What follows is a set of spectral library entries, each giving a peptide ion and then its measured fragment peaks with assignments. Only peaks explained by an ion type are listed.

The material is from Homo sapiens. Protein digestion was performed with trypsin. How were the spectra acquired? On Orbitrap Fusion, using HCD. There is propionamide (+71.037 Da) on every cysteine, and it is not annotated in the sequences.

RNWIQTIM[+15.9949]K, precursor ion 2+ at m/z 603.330
[
* 84.0453 = 16 (imm(Q-NH3))
* 84.0816 = 100 (imm(K-NH3))
* 86.0972 = 74 (imm(L/I))
* 101.0718 = 8 (imm(Q))
* 101.1080 = 8 (imm(K))
* 129.1028 = 100 (y1-H2O)
* 130.0869 = 21 (y1-NH3)
* 147.1133 = 27 (y1)
* 159.0920 = 6 (imm(W))
* 230.1506 = 18 (y2-CH4SO)
* 294.1492 = 18 (y2)
* 570.3166 = 8 (b4)
* 571.3287 = 30 (precursor-CH4SO 2+)
* 698.3716 = 9 (b5)
* 799.4262 = 13 (b6)
* 884.5142 = 11 (a7)
* 912.5009 = 11 (b7)
]
Confidence: 99%

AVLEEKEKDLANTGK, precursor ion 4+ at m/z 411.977
[
* 129.1028 = 93 (y1-H2O)
* 130.0867 = 14 (y1-NH3)
* 143.1186 = 100 (a2)
* 147.1133 = 21 (y1)
* 171.1133 = 23 (b2)
* 187.1082 = 19 (y2-NH3)
* 204.1351 = 30 (y2)
* 215.1397 = 45 (int(LE-CO))
* 229.1198 = 10 (int(DL))
* 243.1342 = 20 (int(LE))
* 305.1840 = 33 (y3)
* 419.2260 = 19 (y4)
* 490.2617 = 21 (y5)
* 681.3536 = 18 (y12 2+)
]
Confidence: 99%